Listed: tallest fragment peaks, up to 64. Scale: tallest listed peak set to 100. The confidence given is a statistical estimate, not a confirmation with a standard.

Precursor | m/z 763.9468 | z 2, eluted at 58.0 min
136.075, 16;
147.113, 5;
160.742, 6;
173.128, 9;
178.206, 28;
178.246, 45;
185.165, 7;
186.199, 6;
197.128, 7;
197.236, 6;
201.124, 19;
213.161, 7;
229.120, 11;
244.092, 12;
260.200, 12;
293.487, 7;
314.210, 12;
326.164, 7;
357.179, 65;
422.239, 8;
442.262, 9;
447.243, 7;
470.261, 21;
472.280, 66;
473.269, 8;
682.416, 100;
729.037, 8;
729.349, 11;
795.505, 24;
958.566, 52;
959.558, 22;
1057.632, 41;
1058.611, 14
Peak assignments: 147.113 y1+, 260.200 y2+, 472.280 y4+, 682.416 y6+, 795.505 y7+, 958.566 y8+, 1057.632 y9+, 229.120 b2+, 357.179 b3+, 470.261 b4+, 201.124 a2+, 185.165 int(LV-CO), 213.161 int(LV), 244.092 int(DQ), 136.075 imm. Y
Match: LDQLVYIPLPDLK
Conf.: 99%
Modifications: none
Chemical formula: C73H119N15O20
Theoretical neutral mass: 1525.8756 Da
Matched intensity: 67%
Bonds covered: 9 of 12
Order not fixed by the main ion series: L1-D2, P8-L9, P10-D11

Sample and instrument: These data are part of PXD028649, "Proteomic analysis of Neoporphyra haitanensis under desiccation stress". The material is from Pyropia haitanensis. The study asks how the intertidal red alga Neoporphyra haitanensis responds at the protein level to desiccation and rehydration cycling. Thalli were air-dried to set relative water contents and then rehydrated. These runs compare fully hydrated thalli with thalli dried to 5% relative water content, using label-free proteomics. Digestion was done with trypsin. Fragmentation by HCD; spectra measured on Orbitrap Fusion Lumos.